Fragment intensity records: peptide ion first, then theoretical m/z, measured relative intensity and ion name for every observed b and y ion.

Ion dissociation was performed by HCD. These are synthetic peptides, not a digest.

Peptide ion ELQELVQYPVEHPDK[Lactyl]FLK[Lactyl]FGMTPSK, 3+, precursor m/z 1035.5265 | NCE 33
    147.113 15% <y1>
    234.145 26% <y2>
    243.134 26% <b2>
    331.198 100% <y3>
    371.193 47% <b3>
    432.245 24% <y4>
    500.235 21% <b4>
    563.286 2% <y5>
    613.319 10% <b5>
    614.326 3% <y10 2+>
    620.307 20% <y6>
    712.388 2% <b6>
    767.376 23% <y7>
    820.424 4% <y13 2+>
    888.953 7% <y14 2+>
    939.468 2% <b15 2+>
    953.474 1% <y15 2+>
    967.492 12% <y8>
    1003.509 2% <b8>
    1051.535 18% <y17 2+>
    1080.576 7% <y9>
    1133.067 8% <y18 2+>
    1227.644 9% <y10>
    1246.630 7% <y20 2+>
    1367.693 1% <y22 2+>
    1427.760 5% <y11>
    1542.787 7% <y12>
    1562.785 1% <b13>
    1639.840 31% <y13>
    1776.899 4% <y14>
    1905.942 3% <y15>

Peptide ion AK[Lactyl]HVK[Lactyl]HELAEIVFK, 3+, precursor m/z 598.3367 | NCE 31
    147.113 63% <y1>
    197.128 44% <y3 2+>
    272.160 32% <b2>
    294.181 57% <y2>
    354.706 2% <b5 2+>
    393.250 14% <y3>
    423.235 26% <b6 2+>
    487.756 34% <b7 2+>
    506.334 11% <y4>
    508.288 10% <b4>
    543.303 6% <y9 2+>
    544.298 40% <b8 2+>
    579.817 19% <b9 2+>
    635.376 8% <y5>
    643.361 6% <y10 2+>
    644.338 100% <b10 2+>
    692.895 13% <y11 2+>
    700.880 30% <b11 2+>
    706.413 22% <y6>
    708.404 11% <b5>
    750.414 5% <b12 2+>
    761.425 27% <y12 2+>
    819.497 27% <y7>
    845.463 6% <b6>
    948.540 20% <y8>
    974.505 2% <b7>
    1085.599 2% <y9>
    1087.589 5% <b8>
    1158.627 1% <b9>
    1287.669 9% <b10>
    1384.783 2% <y11>

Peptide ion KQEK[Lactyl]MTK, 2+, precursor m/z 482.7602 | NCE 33
    147.113 100% <y1>
    257.161 42% <b2>
    579.317 78% <y4>

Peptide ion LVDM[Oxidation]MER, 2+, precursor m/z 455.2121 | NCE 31
    175.119 26% <y1>
    213.160 24% <b2>
    291.622 1% <y4 2+>
    304.162 5% <y2>
    328.187 4% <b3>
    349.136 3% <y5 2+>
    398.670 4% <y6 2+>
    435.202 10% <y3>
    475.222 1% <b4>
    582.237 17% <y4>
    697.264 100% <y5>
    735.305 1% <b6>
    796.333 27% <y6>

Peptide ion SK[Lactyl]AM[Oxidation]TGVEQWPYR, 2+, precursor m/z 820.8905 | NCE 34
    175.119 100% <y1>
    288.155 27% <b2>
    359.193 23% <b3>
    382.186 2% <b7 2+>
    435.235 29% <y3>
    506.228 3% <b4>
    621.314 13% <y4>
    749.373 12% <y5>
    763.365 3% <b7>
    878.416 20% <y6>
    977.484 7% <y7>
    1034.505 27% <y8>
    1135.553 34% <y9>
    1282.589 7% <y10>
    1353.626 14% <y11>
    1466.662 3% <b12>